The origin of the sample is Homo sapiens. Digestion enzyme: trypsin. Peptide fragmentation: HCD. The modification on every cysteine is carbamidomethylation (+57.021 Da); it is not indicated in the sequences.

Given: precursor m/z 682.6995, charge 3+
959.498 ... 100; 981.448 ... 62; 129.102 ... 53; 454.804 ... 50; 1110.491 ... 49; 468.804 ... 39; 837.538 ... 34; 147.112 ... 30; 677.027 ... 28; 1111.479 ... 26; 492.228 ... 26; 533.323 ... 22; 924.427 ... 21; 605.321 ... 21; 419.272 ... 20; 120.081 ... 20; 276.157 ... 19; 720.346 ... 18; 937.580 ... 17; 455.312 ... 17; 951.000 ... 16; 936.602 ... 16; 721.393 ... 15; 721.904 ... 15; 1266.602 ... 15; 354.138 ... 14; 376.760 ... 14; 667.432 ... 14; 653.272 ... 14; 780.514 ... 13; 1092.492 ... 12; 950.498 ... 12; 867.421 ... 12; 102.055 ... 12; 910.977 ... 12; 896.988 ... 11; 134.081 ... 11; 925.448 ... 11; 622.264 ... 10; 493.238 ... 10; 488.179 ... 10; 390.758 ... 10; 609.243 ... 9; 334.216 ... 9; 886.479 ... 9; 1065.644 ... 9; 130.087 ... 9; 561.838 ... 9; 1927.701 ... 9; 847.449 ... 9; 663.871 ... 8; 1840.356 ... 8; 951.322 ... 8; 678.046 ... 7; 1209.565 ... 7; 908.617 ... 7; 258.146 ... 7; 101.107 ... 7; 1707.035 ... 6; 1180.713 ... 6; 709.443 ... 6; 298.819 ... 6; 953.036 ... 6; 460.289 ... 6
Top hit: KPTRLAIGVEGGFDLSEEK
Confidence in the match: 0.99
Lower-ranked matches: nothing close
Modifications: none
Chemical formula: C90H148N24O30
Monoisotopic mass: 2045.0793 Da
Bonds covered: 14 of 18
Protein match: Ubiquitin carboxyl-terminal hydrolase 5 (USP5, P45974)
Protein positions: 95-113
Organism: Homo sapiens
Neutral mass: 2045.077 Da
Assigned peaks: 959.498 [y_18(2+)], 981.448 [y_9], 129.102 [y_1-H2O], 1110.491 [y_10], 468.804 [b_9(2+)], 837.538 [b_8], 147.112 [y_1], 677.027 [precursor-NH3(3+)], 492.228 [y_4], 533.323 [b_10(2+)], 924.427 [y_8], 605.321 [y_5], 419.272 [b_8(2+)], 120.081 [Imm-F], 276.157 [y_2], 720.346 [y_6], 951.000 [y_18-NH3(2+)], 936.602 [b_9], 721.393 [b_14(2+)], 1266.602 [y_12], 667.432 [b_6], 780.514 [b_7], 1092.492 [y_10-H2O], 950.498 [b_18(2+)], 867.421 [y_7], 102.055 [Imm-E], 910.977 [y_17(2+)], 390.758 [b_7(2+)], 334.216 [b_6(2+)], 1065.644 [b_10], 130.087 [y_1-NH3], 561.838 [b_11(2+)], 663.871 [b_13(2+)], 1209.565 [y_11], 258.146 [y_2-H2O], 101.107 [a_1], 460.289 [b_9-NH3(2+)]